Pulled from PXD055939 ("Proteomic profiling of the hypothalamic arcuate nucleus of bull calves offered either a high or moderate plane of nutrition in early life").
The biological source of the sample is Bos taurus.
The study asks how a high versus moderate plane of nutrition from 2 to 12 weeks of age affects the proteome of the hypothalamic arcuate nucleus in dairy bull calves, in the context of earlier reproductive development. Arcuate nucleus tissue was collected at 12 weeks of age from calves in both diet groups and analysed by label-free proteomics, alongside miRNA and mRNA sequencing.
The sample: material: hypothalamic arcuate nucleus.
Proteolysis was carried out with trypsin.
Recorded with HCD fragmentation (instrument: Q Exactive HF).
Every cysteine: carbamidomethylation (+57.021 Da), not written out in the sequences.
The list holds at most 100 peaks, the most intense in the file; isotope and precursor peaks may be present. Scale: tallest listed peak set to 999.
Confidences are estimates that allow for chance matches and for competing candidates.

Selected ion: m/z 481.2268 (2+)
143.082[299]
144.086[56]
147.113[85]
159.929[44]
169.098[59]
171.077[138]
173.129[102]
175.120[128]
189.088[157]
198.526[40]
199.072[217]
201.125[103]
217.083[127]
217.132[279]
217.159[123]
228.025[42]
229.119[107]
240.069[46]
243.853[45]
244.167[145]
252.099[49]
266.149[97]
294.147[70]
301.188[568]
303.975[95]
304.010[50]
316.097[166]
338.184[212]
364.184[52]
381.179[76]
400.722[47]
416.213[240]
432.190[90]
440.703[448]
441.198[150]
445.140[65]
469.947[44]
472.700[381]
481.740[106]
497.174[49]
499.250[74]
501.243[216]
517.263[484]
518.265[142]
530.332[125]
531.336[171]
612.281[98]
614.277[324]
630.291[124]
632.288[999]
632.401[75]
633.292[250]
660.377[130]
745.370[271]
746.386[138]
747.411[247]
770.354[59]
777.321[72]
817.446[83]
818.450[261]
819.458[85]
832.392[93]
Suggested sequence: ESLDTN[Deamidated]GPK [0.99]
Modifications: deamidation on N6 | Elemental formula: C39H64N10O18 | Bonds covered: 8 of 8 | Organism: Bos taurus | Neutral mass: 960.439 Da | Order not fixed by the main ion series: none
Labelled peaks: y6 at 632.288 | y3 at 301.188 | y5 at 517.263 | y6-H2O at 614.277 | y7 at 745.370 | y6 iso1 at 633.292 | y4 at 416.213 | b2-H2O at 199.072 | a2 at 189.088 | y2 at 244.167 | y5 iso1 at 518.265 | b2 at 217.083 | internal LD at 229.119 | internal SL at 201.125 | internal SL-CO at 173.129 | y8 at 832.392 | y1 at 147.113 | y5-H2O at 499.250 | y7-H2O++ at 364.184